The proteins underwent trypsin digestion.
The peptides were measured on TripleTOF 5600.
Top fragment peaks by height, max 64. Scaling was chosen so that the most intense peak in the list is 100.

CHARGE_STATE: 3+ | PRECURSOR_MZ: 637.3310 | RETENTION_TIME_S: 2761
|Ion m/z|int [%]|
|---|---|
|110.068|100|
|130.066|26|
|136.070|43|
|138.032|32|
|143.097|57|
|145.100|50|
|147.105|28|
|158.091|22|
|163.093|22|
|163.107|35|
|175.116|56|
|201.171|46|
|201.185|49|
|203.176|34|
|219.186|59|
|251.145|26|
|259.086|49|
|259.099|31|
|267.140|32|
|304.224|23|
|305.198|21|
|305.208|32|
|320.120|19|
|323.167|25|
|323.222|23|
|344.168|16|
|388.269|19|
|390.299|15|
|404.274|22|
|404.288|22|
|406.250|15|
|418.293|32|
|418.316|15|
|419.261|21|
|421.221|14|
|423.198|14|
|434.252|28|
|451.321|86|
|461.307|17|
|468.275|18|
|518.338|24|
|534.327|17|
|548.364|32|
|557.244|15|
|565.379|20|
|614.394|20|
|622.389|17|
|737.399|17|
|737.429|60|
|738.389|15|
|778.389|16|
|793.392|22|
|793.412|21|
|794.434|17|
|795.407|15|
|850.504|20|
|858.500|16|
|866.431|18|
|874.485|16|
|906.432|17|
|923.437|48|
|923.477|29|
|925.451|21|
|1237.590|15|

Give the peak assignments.
175.116 is y1+; 866.431 is y7+; 923.437 is y8+; 418.293 is b1+; 622.389 is b3+; 737.399 is b4+; 850.504 is b5+; 158.091 is y1-NH3+; 390.299 is a1+; 110.068 is imm H

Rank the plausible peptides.
1) [+304.2054]-IFGDLHGQFGDLMR | 0.99

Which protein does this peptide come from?
Serine/threonine-protein phosphatase (Ahy_B08g093826, A0A444Y729), residues 702 to 715; the same sequence is also encoded elsewhere (other genes: 3).

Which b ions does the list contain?
b1, b3, b4 and b5.